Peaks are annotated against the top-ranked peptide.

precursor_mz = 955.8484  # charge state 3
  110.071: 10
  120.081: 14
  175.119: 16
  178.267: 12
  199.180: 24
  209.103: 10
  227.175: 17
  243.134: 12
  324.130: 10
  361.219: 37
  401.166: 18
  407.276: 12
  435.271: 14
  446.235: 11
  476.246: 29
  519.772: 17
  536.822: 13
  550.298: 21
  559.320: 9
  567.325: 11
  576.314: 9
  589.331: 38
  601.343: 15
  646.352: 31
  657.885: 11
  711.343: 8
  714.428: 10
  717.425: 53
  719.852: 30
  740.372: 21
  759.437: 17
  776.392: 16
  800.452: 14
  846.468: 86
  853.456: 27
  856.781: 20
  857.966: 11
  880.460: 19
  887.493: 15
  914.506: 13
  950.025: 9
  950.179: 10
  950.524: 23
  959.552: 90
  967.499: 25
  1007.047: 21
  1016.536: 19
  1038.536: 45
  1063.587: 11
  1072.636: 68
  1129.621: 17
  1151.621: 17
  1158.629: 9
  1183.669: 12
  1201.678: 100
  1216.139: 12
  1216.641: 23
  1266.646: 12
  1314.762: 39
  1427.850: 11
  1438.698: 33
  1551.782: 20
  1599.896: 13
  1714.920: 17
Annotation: imm(H) = 110.071 | y1+ = 175.119 | a2+ = 199.180 | internal AH = 209.103 | b2+ = 227.175 | internal IE = 243.134 | internal AHD = 324.130 | y3+ = 361.219 | internal LDGD = 401.166 | a4+ = 407.276 | b4+ = 435.271 | y4+ = 476.246 | b9++ = 519.772 | y9++ = 536.822 | b5+ = 550.298 | b10++ = 576.314 | y5+ = 589.331 | y10++ = 601.343 | y11++ = 657.885 | b13-NH3++ = 711.343 | y12++ = 714.428 | y6+ = 717.425 | b13++ = 719.852 | b6+ = 740.372 | b14++ = 776.392 | y14++ = 800.452 | y7+ = 846.468 | b7+ = 853.456 | y22+++ = 856.781 | y15++ = 857.966 | y23+++ = 880.460 | y16++ = 914.506 | y17++ = 950.025 | p-NH3+++ = 950.179 | y8+ = 959.552 | b8+ = 967.499 | y18++ = 1007.047 | b9+ = 1038.536 | y19++ = 1063.587 | y9+ = 1072.636 | b10+ = 1151.621 | y20++ = 1158.629 | y10-H2O+ = 1183.669 | y10+ = 1201.678 | y21++ = 1216.139 | y21++ isotope = 1216.641 | b11+ = 1266.646 | y11+ = 1314.762 | y12+ = 1427.850 | b13+ = 1438.698 | b14+ = 1551.782 | y14+ = 1599.896 | y15+ = 1714.920
Match: LIAHDW(kyn)LNALDGDLIELLEKLDVSR
Confidence: high, 90%
Runners-up: -
Calculated monoisotopic mass: 2864.5284 Da; Precursor error: -1.7 ppm; Residues the ladder does not order: G12-D13, V23-S24

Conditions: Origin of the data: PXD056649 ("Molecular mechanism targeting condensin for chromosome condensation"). Species: Saccharomyces cerevisiae. Recorded for this sample: material: recombinant Sgo1 (350-590) with Ycg1 (6-932, delta 499-555)-Brn1 (384-529); treatment: BS3 crosslinking; extract: gel band, trypsin digest. Protease: trypsin. Analysis was carried out on Orbitrap Fusion Lumos.